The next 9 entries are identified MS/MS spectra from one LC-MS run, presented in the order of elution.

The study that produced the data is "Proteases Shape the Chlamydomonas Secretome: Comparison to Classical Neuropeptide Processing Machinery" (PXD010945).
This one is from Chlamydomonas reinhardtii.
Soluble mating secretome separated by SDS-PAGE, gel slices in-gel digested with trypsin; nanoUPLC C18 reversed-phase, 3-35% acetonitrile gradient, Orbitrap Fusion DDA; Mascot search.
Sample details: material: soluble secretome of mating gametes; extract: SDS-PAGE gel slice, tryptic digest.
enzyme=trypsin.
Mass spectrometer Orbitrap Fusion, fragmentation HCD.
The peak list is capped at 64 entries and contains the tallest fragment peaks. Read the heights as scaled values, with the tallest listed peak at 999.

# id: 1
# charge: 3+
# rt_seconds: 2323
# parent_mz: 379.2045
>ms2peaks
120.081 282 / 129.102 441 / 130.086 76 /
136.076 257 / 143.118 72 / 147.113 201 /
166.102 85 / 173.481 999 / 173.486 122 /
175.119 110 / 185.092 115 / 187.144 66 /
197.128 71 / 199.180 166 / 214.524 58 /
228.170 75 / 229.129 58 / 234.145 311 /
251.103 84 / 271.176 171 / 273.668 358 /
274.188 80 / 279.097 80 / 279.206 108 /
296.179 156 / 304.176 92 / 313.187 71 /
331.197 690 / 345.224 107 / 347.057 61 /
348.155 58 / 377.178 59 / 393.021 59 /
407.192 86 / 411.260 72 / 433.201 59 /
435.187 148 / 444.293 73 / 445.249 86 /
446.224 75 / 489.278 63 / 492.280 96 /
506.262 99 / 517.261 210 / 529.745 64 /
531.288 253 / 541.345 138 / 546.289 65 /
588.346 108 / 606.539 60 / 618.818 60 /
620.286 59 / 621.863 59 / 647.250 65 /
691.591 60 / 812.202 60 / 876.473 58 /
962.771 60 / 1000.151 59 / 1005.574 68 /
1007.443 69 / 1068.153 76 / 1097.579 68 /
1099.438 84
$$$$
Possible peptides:
1. VKDYLADPSK - 0.99
Chemical formula: C51H82N12O17; Mass error: -0.4 ppm; Protein match: 60S acidic ribosomal protein P0 (CHLRE_12g520500v5, A8J5Z0)
Ions assigned: y1 147.11, y2 234.15, y3 331.20, y3(2+) 166.10, y4 446.22, y5 517.26, b2 228.17, b4 506.26, y1-H2O 129.10, y1-NH3 130.09, y3-H2O 313.19, internal KDY 407.19, Imm-Y 136.08

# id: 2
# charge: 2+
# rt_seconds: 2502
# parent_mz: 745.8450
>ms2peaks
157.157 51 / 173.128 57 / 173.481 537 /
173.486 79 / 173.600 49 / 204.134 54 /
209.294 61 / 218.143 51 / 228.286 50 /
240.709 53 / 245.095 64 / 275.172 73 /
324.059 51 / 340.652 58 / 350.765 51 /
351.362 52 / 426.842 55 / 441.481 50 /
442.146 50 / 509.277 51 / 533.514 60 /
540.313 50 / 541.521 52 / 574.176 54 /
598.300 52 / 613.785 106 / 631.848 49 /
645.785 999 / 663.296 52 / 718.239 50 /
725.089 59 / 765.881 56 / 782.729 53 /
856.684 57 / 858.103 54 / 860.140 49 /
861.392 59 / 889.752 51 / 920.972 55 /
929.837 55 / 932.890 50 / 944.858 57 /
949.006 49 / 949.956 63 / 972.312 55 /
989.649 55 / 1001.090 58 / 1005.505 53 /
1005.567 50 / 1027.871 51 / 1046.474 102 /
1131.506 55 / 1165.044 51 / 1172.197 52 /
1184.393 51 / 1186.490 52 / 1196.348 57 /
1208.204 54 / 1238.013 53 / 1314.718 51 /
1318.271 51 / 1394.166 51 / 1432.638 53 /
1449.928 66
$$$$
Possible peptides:
1. SLPM[+15.9949]NAEQEAEAGK - 0.90
Chemical formula: C60H99N17O25S; Mass error: +2.4 ppm; Protein match: PPIase cyclophilin-type domain-containing protein (CHLRE_06g292500v5, A0A2K3DQD9)
Ions assigned: y2 204.13, y3 275.17, y8 861.39, y10 1046.47, y12(2+) 645.79, y12-CH4SO(2+) 613.79, a2 173.13

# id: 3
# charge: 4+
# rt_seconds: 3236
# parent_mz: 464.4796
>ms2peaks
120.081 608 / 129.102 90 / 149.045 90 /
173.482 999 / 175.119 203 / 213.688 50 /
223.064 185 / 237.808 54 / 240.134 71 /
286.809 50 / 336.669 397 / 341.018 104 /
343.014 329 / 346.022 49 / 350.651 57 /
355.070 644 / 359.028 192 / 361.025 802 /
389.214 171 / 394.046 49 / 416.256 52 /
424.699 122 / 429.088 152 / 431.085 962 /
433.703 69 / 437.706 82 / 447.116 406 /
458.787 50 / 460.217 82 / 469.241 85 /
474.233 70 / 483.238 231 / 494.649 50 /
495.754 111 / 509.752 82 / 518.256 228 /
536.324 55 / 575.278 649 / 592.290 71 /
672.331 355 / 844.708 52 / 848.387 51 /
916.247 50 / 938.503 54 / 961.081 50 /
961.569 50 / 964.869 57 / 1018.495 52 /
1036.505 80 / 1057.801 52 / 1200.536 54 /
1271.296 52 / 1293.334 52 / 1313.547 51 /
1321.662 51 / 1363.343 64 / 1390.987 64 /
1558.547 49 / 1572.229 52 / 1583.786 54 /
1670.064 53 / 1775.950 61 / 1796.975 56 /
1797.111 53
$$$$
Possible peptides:
1. EKAEAHEAVAFPGEVDR - 0.99
Chemical formula: C80H123N23O28; Mass error: -0.8 ppm; Protein match: glucose-6-phosphate 1-epimerase (CHLRE_07g347100v5, A8ITZ0)
Ions assigned: y1 175.12, y3 389.21, y4 518.26, y5 575.28, y6 672.33, y6(2+) 336.67, b8(2+) 433.70, b9(2+) 483.24, b10 1036.51, b11(2+) 592.29, b2-H2O 240.13, b8-H2O 848.39, b8-H2O(2+) 424.70, b9-H2O(2+) 474.23, b10-H2O 1018.50, b10-H2O(2+) 509.75, Imm-F 120.08

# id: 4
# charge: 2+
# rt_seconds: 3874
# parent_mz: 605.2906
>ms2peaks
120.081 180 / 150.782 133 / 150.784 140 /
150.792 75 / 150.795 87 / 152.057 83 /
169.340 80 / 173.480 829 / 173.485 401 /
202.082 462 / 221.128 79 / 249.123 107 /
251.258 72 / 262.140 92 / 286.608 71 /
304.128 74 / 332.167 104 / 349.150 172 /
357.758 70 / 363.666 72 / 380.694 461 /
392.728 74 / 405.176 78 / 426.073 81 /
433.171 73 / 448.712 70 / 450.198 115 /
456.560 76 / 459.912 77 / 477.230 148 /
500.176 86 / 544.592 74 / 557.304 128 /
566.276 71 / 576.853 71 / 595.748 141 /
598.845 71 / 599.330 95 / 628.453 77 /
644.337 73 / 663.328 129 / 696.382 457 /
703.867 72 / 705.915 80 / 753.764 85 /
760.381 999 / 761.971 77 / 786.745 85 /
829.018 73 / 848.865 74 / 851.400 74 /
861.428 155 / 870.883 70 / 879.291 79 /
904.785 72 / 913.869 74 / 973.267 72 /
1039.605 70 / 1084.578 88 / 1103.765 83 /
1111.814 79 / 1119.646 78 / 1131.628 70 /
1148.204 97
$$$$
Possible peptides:
1. SNFTPPPM[+15.9949]FR - 0.99
Chemical formula: C55H80N14O15S; Mass error: +1.5 ppm; Protein match: uracil phosphoribosyltransferase (CHLRE_11g467778v5, A0A2K3D7Z5)
Ions assigned: y4 566.28, y5 663.33, y5(2+) 332.17, y6 760.38, y6(2+) 380.69, y7 861.43, b2 202.08, b3 349.15, b4 450.20, y5-CH4SO 599.33, y6-CH4SO 696.38, b4-NH3 433.17, Imm-F 120.08

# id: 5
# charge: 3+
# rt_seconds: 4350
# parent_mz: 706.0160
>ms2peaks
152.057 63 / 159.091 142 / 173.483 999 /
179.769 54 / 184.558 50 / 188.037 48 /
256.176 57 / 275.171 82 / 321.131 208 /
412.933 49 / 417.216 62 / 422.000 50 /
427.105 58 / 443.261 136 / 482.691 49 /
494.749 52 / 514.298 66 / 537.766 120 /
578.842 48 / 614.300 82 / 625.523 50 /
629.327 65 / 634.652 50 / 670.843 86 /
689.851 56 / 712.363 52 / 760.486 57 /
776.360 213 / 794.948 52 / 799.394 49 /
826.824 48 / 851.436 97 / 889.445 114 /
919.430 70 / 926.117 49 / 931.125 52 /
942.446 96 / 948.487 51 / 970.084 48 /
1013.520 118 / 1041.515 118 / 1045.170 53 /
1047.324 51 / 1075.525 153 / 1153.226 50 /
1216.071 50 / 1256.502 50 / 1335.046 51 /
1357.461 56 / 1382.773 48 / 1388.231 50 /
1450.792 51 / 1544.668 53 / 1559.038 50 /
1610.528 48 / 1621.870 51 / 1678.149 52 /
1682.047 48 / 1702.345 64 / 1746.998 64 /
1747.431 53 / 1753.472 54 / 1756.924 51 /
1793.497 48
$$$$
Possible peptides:
1. VRPVEGGSC[+57.0215]VWLM[+15.9949]DAPAAGK - 0.90
Chemical formula: C91H146N26O28S2; Mass error: +1.0 ppm; Protein match: Glucosamine/galactosamine-6-phosphate isomerase domain-containing protein (CHLRE_08g370650v5, A0A2K3DH97)
Ions assigned: y3 275.17, y5 443.26, y6 514.30, y7 629.33, y8 776.36, y9 889.45, y10 1075.53, b2 256.18, b9 942.45, b10 1041.52, b11(2+) 614.30, b12(2+) 670.84, y8-CH4SO 712.36, a10 1013.52, Imm-W 159.09

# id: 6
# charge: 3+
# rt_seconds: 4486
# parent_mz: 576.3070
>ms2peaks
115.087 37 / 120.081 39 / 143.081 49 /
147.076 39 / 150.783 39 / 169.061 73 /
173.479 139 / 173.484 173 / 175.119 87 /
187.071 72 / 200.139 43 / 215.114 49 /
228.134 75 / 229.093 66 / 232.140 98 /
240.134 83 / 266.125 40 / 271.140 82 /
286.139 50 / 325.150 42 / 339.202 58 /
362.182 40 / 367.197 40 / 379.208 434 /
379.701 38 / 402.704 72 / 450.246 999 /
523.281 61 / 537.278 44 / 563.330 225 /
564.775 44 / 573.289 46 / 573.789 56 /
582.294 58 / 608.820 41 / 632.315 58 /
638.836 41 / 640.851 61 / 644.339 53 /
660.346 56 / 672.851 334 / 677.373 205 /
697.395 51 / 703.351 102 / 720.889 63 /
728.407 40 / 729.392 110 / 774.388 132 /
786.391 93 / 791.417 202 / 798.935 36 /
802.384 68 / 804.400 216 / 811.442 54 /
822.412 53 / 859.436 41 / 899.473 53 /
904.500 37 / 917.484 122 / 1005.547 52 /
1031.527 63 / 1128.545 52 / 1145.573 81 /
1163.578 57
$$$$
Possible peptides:
1. EGVVQHATINNLAFGR at M+1 - 0.90
Chemical formula: C75H120N24O23
Ions assigned: y1 175.12, y2 232.14, y3 379.21, y4 450.25, y5 563.33, y6 677.37, y7 791.42, y8 904.50, y9 1005.55, y13(2+) 720.89, y15(2+) 798.94, b2 187.07, b3 286.14, b8 822.41, b11 1163.58, b11(2+) 582.29, b12(2+) 638.84, y2-NH3 215.11, y3-NH3 362.18, y6-NH3 660.35, y7-NH3 774.39, b2-H2O 169.06, b4-H2O 367.20, b6-H2O 632.32, b7-H2O 703.35, b8-H2O 804.40, b8-H2O(2+) 402.70, b9-H2O 917.48, b10-H2O 1031.53, b11-H2O 1145.57, b11-H2O(2+) 573.29, internal VQ-CO 200.14, internal VQ 228.13, internal NN 229.09, internal QH 266.13, Imm-F 120.08, b11-H2O(2+) isotope 573.79

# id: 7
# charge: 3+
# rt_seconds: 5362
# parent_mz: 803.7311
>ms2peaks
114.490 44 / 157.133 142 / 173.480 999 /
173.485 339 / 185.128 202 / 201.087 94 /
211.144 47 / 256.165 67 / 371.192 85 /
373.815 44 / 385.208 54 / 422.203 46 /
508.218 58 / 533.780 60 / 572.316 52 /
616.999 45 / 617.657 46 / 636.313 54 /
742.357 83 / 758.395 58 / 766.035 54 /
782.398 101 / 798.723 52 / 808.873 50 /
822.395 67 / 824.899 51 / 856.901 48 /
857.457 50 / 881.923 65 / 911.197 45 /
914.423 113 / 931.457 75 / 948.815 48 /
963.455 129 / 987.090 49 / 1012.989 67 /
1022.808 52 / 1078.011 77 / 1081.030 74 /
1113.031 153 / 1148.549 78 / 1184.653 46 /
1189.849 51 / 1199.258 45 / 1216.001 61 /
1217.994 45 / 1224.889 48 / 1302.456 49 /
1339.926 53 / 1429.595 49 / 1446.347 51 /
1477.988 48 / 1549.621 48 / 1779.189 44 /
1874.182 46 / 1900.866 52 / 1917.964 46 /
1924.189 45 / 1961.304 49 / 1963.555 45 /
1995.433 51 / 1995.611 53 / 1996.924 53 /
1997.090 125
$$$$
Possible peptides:
1. IAAEVVNDKELFEEWKGEM[+15.9949]R - 0.90
Chemical formula: C106H165N27O35S; Mass error: +1.4 ppm; Protein match: Aspartate aminotransferase (CHLRE_02g097900v5, A8I263)
Ions assigned: y4 508.22, y5 636.31, y6 822.40, y13(2+) 856.90, y15(2+) 963.46, y16(2+) 1012.99, y18(2+) 1113.03, y18(3+) 742.36, y19(2+) 1148.55, y19(3+) 766.04, b2 185.13, b3 256.17, b4 385.21, y5-CH4SO 572.32, y6-CH4SO 758.40, y13-CH4SO(2+) 824.90, y15-CH4SO(2+) 931.46, y18-CH4SO(2+) 1081.03, a2 157.13, prec-CH4SO(3+) 782.40, internal AAEV 371.19

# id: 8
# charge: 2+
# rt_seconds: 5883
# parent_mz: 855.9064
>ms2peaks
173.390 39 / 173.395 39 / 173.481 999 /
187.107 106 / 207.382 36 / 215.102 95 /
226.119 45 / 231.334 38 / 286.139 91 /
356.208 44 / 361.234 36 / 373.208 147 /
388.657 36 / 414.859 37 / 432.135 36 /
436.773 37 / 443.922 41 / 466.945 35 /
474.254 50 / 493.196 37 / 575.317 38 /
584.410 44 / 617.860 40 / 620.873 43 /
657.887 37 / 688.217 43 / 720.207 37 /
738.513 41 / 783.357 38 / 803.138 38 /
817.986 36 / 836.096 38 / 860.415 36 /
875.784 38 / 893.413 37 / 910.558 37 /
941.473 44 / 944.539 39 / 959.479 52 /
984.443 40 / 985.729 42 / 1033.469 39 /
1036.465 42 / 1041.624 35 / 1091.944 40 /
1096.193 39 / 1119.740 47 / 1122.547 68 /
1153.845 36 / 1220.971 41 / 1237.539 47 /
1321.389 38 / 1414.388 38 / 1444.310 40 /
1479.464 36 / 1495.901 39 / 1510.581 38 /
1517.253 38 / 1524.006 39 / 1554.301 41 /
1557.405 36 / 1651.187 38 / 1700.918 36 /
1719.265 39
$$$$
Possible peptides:
1. DVAATMYVAEWTPEK - 0.99
Chemical formula: C77H115N17O25S; Mass error: +0.7 ppm; Protein match: Branched-chain-amino-acid aminotransferase (CHLRE_05g245900v5, A0A2K3DS60)
Ions assigned: y3 373.21, y4 474.25, y7 860.42, y8 959.48, y9 1122.55, b2 215.10, b3 286.14, b11 1237.54, y8-H2O 941.47, b10-H2O 1033.47, a2 187.11

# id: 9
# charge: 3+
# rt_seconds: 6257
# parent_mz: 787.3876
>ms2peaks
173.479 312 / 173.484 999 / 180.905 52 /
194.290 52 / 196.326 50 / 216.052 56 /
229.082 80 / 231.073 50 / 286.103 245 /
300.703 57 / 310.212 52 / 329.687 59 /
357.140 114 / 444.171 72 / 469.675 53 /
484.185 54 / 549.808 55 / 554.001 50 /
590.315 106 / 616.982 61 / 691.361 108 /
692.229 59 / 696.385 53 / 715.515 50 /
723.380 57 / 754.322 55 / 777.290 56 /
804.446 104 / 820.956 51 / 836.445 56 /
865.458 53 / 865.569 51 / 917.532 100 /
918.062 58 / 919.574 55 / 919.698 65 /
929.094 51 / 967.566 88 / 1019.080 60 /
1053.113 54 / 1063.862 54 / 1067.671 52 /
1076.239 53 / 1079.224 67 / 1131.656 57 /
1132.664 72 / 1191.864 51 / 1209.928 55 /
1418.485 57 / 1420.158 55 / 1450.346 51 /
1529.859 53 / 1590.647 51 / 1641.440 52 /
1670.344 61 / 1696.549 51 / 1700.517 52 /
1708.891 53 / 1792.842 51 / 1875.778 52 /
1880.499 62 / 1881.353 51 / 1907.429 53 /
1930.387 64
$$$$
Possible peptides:
1. [+42.0106]-ADGASTSGPQGEELTLLTGSDAIK - 0.90
Chemical formula: C98H162N26O41; Mass error: +0.8 ppm; Protein match: Uncharacterized protein (CHLRE_17g722350v5, A8J6H1)
Ions assigned: y6 590.32, y7 691.36, y8 804.45, y9 917.53, y11 1131.66, y16(2+) 836.45, b2 229.08, b3 286.10, b4 357.14, b5 444.17, y11 isotope 1132.66